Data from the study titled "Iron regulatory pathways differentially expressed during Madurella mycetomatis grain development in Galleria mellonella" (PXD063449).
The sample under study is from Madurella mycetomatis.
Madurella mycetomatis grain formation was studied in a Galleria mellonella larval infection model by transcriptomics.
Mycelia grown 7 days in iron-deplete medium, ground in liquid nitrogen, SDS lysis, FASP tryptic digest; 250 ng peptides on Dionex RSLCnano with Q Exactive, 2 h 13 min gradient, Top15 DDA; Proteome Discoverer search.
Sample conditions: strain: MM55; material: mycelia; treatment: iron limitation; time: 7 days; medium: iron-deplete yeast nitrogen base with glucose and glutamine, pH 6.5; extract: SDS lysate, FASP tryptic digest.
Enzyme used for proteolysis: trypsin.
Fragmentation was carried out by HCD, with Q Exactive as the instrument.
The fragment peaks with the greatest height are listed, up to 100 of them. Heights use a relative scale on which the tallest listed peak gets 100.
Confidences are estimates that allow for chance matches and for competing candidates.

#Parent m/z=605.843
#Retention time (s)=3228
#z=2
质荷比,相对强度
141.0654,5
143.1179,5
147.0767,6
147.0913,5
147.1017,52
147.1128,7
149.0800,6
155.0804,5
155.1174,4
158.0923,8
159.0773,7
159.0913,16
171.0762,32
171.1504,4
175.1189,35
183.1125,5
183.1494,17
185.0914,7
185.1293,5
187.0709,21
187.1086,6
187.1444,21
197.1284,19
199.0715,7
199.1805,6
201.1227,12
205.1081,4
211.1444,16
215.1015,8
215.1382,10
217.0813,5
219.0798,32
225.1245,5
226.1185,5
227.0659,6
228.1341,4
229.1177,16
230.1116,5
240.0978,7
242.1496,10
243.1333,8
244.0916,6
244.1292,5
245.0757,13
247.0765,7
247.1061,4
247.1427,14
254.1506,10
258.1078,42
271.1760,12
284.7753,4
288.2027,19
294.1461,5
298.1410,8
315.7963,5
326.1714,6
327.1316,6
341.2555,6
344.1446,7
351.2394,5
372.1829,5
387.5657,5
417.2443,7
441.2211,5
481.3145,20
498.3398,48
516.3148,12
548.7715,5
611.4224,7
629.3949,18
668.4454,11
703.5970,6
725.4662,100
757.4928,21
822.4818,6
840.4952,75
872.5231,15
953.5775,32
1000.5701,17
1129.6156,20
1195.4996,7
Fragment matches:
* 175.1189 = y1
* 288.2027 = y2
* 498.3398 = y4
* 611.4224 = y5
* 668.4454 = y6
* 725.4662 = y7
* 840.4952 = y8
* 953.5775 = y9
* 258.1078 = b3
* 158.0923 = y1-NH3
* 271.1760 = y2-NH3
* 481.3145 = y4-NH3
* 822.4818 = y8-H2O
* 240.0978 = b3-H2O
* 230.1116 = a3
* 228.1341 = int. GGL
Interpretation: AGELDGGLPIIR
Confidence: 99%
Chemical formula: C53H91N15O17
Bond coverage: 8 of 11
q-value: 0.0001
Protein match: H(+)/Cl(-) exchange transporter 3 (MMYC01_208489, A0A175VT11)
Location: 778-789
Protein's organism: Madurella mycetomatis